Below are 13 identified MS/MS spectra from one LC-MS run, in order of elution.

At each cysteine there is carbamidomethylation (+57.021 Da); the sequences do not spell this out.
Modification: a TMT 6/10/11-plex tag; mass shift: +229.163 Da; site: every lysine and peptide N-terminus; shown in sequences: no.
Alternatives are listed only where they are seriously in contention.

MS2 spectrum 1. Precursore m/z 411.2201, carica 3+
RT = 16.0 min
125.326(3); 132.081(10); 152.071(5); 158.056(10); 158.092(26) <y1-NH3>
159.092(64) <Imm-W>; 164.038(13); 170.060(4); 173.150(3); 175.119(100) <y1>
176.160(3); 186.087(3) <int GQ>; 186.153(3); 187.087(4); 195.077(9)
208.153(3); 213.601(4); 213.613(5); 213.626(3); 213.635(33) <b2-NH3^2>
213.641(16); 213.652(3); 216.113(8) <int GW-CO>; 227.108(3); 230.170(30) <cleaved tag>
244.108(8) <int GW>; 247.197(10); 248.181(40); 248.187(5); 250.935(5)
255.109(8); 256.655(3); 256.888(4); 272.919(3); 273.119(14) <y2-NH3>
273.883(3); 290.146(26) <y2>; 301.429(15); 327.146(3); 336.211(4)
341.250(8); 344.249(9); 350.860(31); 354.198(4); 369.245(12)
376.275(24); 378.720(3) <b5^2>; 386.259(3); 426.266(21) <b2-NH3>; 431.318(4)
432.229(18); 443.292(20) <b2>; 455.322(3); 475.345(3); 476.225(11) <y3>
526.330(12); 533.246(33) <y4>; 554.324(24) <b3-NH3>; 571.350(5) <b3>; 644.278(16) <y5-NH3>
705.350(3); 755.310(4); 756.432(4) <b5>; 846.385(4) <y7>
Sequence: RGQQGWDR, probability 99%
Precursor neutral mass: 1230.638 Da

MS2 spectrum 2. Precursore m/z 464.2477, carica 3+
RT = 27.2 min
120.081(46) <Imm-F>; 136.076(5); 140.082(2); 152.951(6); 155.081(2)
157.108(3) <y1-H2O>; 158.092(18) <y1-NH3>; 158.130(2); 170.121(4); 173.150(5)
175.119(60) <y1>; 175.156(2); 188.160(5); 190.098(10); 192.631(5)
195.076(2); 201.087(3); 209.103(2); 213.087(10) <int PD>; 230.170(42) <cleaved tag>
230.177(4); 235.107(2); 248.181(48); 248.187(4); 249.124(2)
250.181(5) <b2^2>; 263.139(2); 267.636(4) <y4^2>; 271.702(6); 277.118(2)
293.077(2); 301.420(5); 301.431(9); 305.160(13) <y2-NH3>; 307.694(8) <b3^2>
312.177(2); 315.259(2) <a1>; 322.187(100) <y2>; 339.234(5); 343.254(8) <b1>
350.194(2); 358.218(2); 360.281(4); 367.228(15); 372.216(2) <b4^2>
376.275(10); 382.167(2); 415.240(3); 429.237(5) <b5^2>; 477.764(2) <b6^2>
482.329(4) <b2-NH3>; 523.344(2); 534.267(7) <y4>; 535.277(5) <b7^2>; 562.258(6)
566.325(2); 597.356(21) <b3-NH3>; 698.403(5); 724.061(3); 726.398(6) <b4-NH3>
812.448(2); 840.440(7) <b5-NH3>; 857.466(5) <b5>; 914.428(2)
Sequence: LRDENPDFR, probability 99%
Precursor neutral mass: 1389.721 Da

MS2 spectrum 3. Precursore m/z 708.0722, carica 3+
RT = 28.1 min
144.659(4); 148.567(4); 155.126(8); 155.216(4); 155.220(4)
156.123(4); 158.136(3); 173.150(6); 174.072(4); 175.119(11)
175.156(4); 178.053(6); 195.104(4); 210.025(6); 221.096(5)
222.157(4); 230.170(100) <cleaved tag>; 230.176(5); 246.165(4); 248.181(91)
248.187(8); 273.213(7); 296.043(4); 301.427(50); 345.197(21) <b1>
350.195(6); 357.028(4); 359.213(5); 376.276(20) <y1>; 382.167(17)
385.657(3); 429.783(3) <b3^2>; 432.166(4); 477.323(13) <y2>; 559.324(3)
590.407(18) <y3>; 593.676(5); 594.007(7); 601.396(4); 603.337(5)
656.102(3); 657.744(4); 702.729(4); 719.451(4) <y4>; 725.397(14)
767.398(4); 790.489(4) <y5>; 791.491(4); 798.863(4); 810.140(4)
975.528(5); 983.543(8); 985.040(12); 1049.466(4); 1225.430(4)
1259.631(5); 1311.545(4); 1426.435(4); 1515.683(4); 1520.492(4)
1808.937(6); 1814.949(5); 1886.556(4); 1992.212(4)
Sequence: DKREESEAELTK, probability 90%
Precursor neutral mass: 2121.195 Da

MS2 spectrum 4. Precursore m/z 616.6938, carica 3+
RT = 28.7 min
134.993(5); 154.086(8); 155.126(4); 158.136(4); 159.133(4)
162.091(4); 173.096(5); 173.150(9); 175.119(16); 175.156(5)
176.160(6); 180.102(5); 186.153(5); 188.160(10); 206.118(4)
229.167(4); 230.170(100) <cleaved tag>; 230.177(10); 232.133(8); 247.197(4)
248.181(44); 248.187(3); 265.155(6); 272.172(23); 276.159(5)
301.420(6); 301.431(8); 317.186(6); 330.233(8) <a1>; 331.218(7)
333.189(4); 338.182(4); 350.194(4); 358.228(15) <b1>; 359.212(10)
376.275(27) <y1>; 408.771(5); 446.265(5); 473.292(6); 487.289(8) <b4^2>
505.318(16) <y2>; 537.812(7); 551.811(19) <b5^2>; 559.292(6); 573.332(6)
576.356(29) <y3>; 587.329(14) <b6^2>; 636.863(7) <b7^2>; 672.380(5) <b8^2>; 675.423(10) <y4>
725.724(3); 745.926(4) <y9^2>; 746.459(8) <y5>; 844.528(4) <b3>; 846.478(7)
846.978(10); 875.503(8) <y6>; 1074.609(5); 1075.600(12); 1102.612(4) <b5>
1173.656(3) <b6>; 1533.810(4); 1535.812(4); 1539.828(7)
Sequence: QKEEEAVAEK, probability 99%
Precursor neutral mass: 1847.060 Da

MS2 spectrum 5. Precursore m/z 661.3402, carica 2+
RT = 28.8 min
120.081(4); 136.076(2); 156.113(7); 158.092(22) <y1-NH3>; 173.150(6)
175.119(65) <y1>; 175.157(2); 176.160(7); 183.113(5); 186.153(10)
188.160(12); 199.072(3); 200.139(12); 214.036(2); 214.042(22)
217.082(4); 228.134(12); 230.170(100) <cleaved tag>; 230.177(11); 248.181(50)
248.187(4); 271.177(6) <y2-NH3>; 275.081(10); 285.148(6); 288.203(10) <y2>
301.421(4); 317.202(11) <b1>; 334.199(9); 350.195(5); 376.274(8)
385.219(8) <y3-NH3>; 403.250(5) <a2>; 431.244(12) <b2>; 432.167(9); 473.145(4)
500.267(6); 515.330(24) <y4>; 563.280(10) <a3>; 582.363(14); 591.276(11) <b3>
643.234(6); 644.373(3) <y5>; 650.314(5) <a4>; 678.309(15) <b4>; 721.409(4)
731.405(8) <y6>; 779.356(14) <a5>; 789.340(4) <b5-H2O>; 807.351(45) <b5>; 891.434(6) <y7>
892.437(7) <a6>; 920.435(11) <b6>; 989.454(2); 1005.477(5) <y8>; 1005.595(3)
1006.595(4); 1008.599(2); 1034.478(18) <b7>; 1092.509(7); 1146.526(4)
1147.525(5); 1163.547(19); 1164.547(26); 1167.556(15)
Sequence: SNCSELNLR, probability 99%
Precursor neutral mass: 1320.666 Da

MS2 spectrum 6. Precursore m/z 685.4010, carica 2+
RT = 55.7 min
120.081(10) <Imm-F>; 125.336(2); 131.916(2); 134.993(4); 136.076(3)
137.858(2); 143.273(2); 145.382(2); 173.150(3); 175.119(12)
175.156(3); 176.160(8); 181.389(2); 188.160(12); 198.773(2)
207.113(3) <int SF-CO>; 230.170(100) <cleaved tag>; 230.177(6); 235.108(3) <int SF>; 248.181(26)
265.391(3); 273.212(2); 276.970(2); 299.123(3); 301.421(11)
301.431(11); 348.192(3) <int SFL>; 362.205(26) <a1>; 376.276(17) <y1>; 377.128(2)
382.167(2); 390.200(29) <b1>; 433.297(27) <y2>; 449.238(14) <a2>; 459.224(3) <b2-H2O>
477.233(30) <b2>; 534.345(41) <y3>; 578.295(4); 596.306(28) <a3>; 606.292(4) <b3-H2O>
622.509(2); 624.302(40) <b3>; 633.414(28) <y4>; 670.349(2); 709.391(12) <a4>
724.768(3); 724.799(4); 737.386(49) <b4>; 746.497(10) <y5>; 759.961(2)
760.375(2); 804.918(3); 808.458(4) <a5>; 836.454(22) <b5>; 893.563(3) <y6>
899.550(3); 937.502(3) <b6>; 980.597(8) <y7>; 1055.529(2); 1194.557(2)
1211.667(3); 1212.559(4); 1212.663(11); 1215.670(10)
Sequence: CSFLVTGK, probability 99%
Precursor neutral mass: 1368.787 Da

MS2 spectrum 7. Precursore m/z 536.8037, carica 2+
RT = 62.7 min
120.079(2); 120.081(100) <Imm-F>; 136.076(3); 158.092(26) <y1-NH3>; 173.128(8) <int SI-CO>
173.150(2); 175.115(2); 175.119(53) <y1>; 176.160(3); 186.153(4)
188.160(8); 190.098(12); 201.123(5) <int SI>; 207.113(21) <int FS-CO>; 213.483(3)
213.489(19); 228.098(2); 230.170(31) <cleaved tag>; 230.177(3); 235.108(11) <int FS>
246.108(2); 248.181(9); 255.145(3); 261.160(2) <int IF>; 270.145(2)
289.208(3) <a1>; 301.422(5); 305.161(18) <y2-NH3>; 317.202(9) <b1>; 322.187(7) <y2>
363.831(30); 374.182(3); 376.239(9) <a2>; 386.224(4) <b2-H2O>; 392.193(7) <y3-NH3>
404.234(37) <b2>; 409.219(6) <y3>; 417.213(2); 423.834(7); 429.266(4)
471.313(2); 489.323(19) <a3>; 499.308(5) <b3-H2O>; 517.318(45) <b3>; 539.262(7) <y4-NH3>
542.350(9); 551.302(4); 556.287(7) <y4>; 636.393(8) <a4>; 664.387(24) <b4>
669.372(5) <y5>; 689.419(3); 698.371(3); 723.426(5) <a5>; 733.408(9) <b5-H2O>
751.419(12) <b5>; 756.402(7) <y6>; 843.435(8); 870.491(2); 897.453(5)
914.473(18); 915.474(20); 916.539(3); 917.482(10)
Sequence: SSIFSFR, probability 99%
Precursor neutral mass: 1071.593 Da

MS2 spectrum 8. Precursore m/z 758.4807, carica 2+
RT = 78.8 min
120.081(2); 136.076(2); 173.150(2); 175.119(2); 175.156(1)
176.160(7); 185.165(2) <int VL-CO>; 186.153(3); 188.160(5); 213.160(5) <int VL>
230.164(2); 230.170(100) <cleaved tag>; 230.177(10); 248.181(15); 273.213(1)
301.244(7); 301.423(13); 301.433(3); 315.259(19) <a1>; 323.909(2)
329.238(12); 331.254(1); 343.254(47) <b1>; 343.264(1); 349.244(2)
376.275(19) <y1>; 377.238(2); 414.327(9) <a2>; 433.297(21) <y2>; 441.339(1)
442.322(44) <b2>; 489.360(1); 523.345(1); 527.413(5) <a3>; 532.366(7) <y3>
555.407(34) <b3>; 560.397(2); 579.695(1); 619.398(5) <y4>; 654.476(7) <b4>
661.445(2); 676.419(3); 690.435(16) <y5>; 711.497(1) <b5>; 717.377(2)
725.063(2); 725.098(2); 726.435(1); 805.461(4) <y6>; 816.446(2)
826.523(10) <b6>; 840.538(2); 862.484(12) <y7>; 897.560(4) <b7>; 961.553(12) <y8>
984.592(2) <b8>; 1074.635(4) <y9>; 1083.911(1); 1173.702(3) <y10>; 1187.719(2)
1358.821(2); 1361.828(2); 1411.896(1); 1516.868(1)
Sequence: LVLVGDASVGK, probability 99%
Precursor neutral mass: 1514.947 Da

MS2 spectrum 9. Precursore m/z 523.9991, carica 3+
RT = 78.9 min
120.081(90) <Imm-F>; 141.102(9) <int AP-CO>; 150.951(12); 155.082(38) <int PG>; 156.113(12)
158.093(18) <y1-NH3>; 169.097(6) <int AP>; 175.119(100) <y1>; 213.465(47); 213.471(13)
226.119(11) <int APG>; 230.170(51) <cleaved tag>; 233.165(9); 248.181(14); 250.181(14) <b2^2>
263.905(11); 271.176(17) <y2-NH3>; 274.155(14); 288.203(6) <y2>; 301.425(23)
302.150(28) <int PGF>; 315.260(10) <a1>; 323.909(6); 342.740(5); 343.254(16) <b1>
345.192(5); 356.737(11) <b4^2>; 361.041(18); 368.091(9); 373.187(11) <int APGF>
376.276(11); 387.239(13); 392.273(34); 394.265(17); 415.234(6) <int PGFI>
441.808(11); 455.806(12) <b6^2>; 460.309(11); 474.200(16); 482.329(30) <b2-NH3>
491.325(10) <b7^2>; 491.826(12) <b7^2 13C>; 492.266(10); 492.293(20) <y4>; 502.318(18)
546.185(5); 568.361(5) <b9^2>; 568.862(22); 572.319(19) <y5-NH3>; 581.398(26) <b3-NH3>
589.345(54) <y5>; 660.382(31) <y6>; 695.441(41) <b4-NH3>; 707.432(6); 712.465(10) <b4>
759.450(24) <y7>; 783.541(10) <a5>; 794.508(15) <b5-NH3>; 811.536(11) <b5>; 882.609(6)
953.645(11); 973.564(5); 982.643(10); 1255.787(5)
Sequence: IRVNVVAPGFIR, probability 99%
Precursor neutral mass: 1568.975 Da

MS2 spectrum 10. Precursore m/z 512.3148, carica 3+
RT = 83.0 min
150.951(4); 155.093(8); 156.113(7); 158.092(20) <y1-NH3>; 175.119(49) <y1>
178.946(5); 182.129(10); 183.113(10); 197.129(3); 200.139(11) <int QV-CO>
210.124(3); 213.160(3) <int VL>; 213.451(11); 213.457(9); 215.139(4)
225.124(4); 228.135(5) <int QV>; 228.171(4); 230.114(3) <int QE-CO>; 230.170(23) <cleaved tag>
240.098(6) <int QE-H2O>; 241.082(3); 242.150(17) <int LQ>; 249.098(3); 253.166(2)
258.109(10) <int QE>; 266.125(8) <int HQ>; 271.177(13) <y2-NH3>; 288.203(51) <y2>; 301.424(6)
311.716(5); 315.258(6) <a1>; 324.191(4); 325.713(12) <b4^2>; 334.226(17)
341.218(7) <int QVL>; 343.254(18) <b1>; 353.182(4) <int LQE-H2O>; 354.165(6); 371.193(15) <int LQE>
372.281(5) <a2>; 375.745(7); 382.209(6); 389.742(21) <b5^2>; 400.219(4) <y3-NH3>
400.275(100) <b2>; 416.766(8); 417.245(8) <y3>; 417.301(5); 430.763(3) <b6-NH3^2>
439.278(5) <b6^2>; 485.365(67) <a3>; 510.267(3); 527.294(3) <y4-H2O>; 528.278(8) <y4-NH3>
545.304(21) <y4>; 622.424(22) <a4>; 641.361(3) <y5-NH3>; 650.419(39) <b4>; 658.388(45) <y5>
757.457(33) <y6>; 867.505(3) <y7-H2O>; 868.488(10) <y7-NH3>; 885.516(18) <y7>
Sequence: LGLHQVLQELR, probability 99%
Precursor neutral mass: 1533.923 Da

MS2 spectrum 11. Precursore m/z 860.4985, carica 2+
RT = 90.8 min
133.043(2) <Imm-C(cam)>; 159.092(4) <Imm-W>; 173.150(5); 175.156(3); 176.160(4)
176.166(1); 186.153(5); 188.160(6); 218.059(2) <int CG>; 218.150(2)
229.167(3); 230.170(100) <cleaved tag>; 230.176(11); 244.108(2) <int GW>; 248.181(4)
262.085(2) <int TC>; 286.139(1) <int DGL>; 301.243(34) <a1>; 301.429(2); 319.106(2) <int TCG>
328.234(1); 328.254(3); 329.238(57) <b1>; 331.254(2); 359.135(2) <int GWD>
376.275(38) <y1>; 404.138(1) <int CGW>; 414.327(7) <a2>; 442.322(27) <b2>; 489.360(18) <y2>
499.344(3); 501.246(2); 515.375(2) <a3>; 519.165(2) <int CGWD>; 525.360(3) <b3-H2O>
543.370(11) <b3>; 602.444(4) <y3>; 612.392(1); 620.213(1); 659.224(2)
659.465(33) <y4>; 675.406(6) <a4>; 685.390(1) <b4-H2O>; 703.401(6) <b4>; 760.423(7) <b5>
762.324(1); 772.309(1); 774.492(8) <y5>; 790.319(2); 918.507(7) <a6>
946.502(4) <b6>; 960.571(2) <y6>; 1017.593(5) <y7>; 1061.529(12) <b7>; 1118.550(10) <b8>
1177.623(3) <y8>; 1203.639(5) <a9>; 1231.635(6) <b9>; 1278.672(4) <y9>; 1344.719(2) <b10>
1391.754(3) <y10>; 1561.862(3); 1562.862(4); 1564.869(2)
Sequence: VITCGWDGLIK, probability 99%
Precursor neutral mass: 1718.982 Da

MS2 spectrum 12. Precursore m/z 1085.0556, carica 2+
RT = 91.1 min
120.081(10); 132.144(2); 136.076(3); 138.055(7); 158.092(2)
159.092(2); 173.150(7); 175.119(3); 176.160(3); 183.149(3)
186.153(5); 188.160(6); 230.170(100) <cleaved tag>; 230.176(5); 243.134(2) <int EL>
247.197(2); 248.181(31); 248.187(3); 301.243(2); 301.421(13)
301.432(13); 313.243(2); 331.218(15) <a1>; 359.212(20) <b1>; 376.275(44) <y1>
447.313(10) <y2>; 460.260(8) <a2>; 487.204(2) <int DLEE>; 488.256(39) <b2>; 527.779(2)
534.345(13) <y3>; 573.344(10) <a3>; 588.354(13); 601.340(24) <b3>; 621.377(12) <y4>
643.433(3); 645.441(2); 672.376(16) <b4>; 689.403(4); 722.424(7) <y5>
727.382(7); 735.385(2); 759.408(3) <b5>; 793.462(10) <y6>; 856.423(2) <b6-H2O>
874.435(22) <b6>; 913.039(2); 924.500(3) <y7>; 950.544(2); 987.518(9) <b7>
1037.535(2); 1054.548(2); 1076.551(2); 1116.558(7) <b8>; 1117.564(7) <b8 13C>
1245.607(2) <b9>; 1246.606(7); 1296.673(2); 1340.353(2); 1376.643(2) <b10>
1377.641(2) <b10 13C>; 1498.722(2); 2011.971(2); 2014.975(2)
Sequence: EELASDLEEMATSSAK, probability 99%
Precursor neutral mass: 2168.097 Da

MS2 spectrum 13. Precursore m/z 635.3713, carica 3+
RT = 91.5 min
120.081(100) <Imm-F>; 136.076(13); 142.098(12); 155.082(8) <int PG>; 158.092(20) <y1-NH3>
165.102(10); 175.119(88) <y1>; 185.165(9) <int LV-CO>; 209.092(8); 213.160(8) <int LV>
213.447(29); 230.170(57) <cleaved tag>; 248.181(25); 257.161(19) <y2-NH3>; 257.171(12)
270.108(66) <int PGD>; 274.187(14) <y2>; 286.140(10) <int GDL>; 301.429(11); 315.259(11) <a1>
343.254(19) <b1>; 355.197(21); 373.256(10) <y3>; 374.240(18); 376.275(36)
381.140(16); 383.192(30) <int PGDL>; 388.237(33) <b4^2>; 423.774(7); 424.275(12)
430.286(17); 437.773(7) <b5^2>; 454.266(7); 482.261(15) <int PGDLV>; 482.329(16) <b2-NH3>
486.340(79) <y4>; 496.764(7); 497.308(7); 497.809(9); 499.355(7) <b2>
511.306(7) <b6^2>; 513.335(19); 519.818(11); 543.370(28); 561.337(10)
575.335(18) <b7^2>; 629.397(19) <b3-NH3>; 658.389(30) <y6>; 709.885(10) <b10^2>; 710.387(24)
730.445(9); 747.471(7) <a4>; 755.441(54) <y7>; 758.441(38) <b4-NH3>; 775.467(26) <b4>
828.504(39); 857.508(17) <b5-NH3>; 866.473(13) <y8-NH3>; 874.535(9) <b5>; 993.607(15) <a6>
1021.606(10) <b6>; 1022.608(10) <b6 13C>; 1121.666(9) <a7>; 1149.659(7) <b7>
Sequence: LRFEVFQPGDLVVR, probability 99%
Precursor neutral mass: 1903.092 Da

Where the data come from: The specimen is from Mus musculus. Experimental condition: run type: fraction series; material: hippocampus; time: 12 months of age; extract: RIPA-insoluble fraction (8 M urea, 2% SDS); tmt mix: wild type and N40K transgenic; fraction: 29. Protease used: trypsin. Acquisition: HCD on Q Exactive HF.